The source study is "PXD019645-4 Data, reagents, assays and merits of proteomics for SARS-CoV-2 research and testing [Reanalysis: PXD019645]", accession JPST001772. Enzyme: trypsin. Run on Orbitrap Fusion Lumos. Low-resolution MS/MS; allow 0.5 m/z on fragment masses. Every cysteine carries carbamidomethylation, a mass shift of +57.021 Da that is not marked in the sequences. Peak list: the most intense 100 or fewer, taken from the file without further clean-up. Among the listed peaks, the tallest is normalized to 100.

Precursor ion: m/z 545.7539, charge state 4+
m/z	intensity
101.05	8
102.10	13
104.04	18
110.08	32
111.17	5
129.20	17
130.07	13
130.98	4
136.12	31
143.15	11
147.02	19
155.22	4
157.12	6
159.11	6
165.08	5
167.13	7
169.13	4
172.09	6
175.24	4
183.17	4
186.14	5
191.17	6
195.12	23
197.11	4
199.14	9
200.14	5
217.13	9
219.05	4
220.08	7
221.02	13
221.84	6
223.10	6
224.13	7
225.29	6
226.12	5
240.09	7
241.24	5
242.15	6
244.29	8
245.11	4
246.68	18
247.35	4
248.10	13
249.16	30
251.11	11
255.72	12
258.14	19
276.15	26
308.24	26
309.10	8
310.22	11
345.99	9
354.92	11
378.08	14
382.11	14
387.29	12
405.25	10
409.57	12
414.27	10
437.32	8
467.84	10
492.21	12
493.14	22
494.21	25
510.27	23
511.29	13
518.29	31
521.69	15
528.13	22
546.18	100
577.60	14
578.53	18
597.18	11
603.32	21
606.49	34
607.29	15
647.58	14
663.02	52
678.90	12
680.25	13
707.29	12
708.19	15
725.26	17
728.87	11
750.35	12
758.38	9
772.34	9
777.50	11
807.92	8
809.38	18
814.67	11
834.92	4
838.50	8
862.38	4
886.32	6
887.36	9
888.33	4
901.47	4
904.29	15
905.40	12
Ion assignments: 147.02 is y1 +K | 276.15 is y2 +E | 405.25 is y3 +E | 518.29 is y4 +L | 606.49 is y10++ | 663.02 is y11++ +I | 510.27 is b4 | 255.72 is b4++ | 725.26 is b6 +QS | 887.36 is y7-NH3 | 248.10 is b2-H2O | 492.21 is b4-H2O | 493.14 is b4-NH3 | 707.29 is b6-H2O | 101.05 is a1 | 758.38 is y6-H2O or b13-H2O++ | 104.04 is immonium M | 110.08 is immonium H
Matches:
#1 QHEDQSMIGHLQEELEEK - near certain, 99%
Cleavages seen: 8 of 17
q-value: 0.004
Order not fixed by the main ion series: Q1-D4, Q5-S6, G9-E14